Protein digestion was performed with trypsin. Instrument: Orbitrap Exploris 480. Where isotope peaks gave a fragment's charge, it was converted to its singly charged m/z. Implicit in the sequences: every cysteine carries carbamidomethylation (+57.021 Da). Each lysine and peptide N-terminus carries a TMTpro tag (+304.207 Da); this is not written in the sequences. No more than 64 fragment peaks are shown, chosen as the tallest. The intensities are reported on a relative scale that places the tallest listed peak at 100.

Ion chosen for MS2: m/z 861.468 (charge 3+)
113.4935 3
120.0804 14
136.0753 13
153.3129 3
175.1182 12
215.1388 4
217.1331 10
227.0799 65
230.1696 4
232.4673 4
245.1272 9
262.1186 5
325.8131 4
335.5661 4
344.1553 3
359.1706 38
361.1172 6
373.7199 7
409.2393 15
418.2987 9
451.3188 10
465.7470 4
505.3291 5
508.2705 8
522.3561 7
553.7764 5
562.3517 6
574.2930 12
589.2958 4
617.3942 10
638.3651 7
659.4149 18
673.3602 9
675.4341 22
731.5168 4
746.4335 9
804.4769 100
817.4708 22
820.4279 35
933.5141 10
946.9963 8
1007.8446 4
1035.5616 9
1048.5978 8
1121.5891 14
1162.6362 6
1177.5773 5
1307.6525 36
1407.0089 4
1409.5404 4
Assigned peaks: y1 +R (175.1182), y5 (574.2930), y6 +V (673.3602), y7 +F (820.4279), y8 +L (933.5141), y10 +ST (1121.5891), y12 +GE (1307.6525), b1 +L (418.2987), b2 +S (505.3291), b3 +G (562.3517), b4 +L (675.4341), b5 +E (804.4769), b7 +PF (1048.5978), b8 +N (1162.6362), y3-NH3 (344.1553), int(TL) (215.1388), int(PF-CO) (217.1331), int(PF) (245.1272), int(FN) (262.1186), int(PFN) (359.1706), imm(F) (120.0804)
Shortlist: {"LSGLEPFNIGESTLFVNVGER": "99%"}
Modifications: only the fixed ones | Elemental formula: C110[13C]7H185N27[15N]2O36 | Monoisotopic mass: 2581.3713 Da | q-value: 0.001 | Residues whose order the peaks leave open: P6-F7, G10-E11, S12-T13, N17-E20